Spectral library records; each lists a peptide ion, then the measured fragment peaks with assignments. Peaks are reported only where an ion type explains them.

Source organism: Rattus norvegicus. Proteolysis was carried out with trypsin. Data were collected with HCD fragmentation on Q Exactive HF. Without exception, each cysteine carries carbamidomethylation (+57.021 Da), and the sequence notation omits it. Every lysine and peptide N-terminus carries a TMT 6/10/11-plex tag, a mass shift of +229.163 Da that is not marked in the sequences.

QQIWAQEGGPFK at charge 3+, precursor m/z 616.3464
101.071 = 0.070 = Q immonium
120.081 = 0.075 = F immonium
159.092 = 0.148 = W immonium
230.170 = 0.608 = tag ion
310.703 = 0.096 = y3^2
376.276 = 1.000 = y1
486.288 = 0.133 = b2
523.346 = 0.109 = y2
571.379 = 0.042 = a3
620.402 = 0.116 = y3
677.421 = 0.050 = y4
734.442 = 0.137 = y5
785.452 = 0.110 = b4
856.491 = 0.074 = b5
Conf.: 99%

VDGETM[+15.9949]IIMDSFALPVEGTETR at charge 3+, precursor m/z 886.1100
104.053 = 0.049 = M immonium
120.081 = 0.201 = F immonium
169.134 = 0.063 = internal-PV-CO
175.119 = 0.089 = y1
197.129 = 0.050 = internal-PV
203.066 = 0.038 = internal-DS
230.170 = 0.078 = tag ion
276.167 = 0.081 = y2
316.096 = 0.078 = internal-MDS-H2O
334.106 = 0.050 = internal-MDS
360.159 = 0.044 = internal-IMD
444.725 = 0.089 = y8^2
563.279 = 0.127 = y5
630.333 = 0.053 = b4
692.322 = 0.090 = y6
713.365 = 0.052 = b5-H2O
719.342 = 0.053 = y19^3
731.381 = 0.067 = b5
878.413 = 0.405 = b6
888.443 = 1.000 = y8
991.497 = 0.386 = b7
1001.529 = 0.254 = y9
1040.587 = 0.049 = b8-CH4SO
1072.564 = 0.289 = y10
1104.581 = 0.251 = b8
1219.631 = 0.076 = y11
1235.618 = 0.050 = b9
1350.661 = 0.034 = b10
1419.682 = 0.055 = b11-H2O
1421.695 = 0.081 = y13
1552.742 = 0.064 = y14
Conf.: 99%